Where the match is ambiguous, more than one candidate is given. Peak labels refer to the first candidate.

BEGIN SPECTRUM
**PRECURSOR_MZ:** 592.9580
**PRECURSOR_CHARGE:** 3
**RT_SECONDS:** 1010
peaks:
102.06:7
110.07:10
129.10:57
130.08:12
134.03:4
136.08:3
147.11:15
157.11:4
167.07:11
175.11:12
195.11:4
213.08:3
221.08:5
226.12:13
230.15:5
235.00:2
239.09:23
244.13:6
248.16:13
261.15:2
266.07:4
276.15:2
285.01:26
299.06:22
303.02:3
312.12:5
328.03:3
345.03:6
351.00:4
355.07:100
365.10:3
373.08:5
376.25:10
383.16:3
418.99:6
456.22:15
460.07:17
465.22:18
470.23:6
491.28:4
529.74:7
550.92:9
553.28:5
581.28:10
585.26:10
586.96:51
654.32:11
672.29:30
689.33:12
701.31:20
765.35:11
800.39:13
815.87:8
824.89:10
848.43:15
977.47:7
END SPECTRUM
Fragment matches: 147.11 -> y1 +K; 248.16 -> y2 +T; 376.25 -> y3 +K; 491.28 -> y4 +D; 848.43 -> y7 +EEV; 977.47 -> y8 +E; 553.28 -> y9²⁺ +K; 654.32 -> y11²⁺ +SD; 470.23 -> b4; 672.29 -> b6 +SD; 800.39 -> b7 +K; 465.22 -> b8²⁺ +E; 529.74 -> b9²⁺ +E; 701.31 -> b12²⁺ +EVD; 765.35 -> b13²⁺ +K; 815.87 -> b14²⁺ +T; 129.10 -> y1-H2O; 130.08 -> y1-NH3; 230.15 -> y2-H2O; 456.22 -> b8-H2O²⁺; 585.26 -> b10-H2O²⁺; 586.96 -> parent-H2O³⁺; 244.13 -> int. DK; 102.06 -> Imm-E
Leading candidate: RPSESDKEEEVDKTK
Confidence in the match: almost certain, 99%
Modified residues: none
Elemental formula: C72H121N21O31
Calculated mass: 1775.8537 Da
Mass error: -0.9 ppm
Backbone bonds with an ion: 9 of 14
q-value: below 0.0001
From protein: A-kinase anchoring protein 12 (AKAP12, A0A8V0XQ88)
Position in protein: 731-745
Organism: Gallus gallus

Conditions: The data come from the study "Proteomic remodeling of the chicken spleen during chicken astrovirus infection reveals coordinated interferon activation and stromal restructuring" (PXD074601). Taxon: Gallus gallus. Proteins were cut into peptides with trypsin. Instrument used: Q Exactive.